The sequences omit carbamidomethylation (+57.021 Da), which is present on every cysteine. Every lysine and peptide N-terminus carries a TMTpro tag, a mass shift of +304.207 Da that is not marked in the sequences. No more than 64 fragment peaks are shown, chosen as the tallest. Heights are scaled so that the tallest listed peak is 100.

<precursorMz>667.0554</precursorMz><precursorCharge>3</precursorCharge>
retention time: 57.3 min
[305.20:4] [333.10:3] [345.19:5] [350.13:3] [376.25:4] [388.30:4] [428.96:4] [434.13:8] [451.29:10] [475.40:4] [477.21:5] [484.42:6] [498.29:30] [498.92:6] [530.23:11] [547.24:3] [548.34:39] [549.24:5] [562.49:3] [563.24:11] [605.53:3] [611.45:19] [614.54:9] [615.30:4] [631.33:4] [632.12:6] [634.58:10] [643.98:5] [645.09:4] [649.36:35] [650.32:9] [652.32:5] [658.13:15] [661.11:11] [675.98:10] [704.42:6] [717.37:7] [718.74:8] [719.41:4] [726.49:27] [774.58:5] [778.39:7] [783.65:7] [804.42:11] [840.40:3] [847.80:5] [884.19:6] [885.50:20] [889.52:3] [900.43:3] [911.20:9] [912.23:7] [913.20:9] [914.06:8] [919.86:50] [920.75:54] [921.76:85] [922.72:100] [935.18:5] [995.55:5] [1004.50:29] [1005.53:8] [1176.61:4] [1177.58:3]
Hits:
- EEKPEETPK (0.99)
Modifications: only the fixed ones; Share of listed intensity explained: 36%; Bond coverage: 7 of 8; From protein: Telomere-associated protein RIF1 (RIF1, Q5UIP0); Residues: 1881-1889; Neutral mass: 1998.144 Da
Fragment annotation:
m/z 434.13: b1+
m/z 451.29: y1+
m/z 498.29: b3++
m/z 530.23: y2-H2O+
m/z 548.34: y2+
m/z 549.24: y2+ isotope
m/z 563.24: b2+
m/z 611.45: b5++
m/z 631.33: y3-H2O+
m/z 649.36: y3+
m/z 650.32: y3+ isotope
m/z 661.11: precursor-H2O+++
m/z 675.98: b6++
m/z 718.74: y7++
m/z 726.49: b7++
m/z 778.39: y4+
m/z 783.65: y8++
m/z 995.55: b3+
m/z 1004.50: y6+
m/z 1005.53: y6+ isotope

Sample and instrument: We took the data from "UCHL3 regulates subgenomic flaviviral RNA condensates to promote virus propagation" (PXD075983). The sample is from Homo sapiens. Recorded for this sample: strain: HEK293; material: streptavidin pulldown of cell lysate; extract: biotinylated proteins (BASU proximity labelling, streptavidin enrichment); mixed conditions: ZIKV sfRNA-BoxB or control RNA motif, Zika virus or mock infection. Digestion: trypsin. MS2 spectra: CID, acquired on Q Exactive HF. Low-resolution MS/MS; allow 0.5 m/z on fragment masses.